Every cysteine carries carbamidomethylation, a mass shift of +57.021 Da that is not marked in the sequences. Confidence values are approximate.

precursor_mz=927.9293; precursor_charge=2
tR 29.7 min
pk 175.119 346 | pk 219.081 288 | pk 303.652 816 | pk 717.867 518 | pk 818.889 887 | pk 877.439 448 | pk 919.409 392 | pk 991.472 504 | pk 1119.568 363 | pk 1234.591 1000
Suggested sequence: SMSDSLDKNGTSLSAADR, probability 0.90
Modifications: none | Molecular formula: C72H123N23O32S | Monoisotopic mass: 1853.8425 Da | Mass error: +0.8 ppm | Intensity explained: 85% | Cleavages seen: 7 of 17 | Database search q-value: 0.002
Peak assignments: y12 = 1234.59; y16++ = 818.89; y14++ = 717.87; y10 = 991.47; y9 = 877.44; p-NH3++ = 919.41; y11 = 1119.57; y1 = 175.12; b2 = 219.08

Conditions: The sample material stems from Burkholderia sp. H5.7(2011). The sample: strain: SRS-46; genome: SAMN08567954; material: cells; treatment: untreated (no uranium); dose: 0 µM uranium; time: 1 day; medium: 4 M medium with 0.04% yeast extract. Peptides were generated by digestion with trypsin. Source instrument: Q Exactive.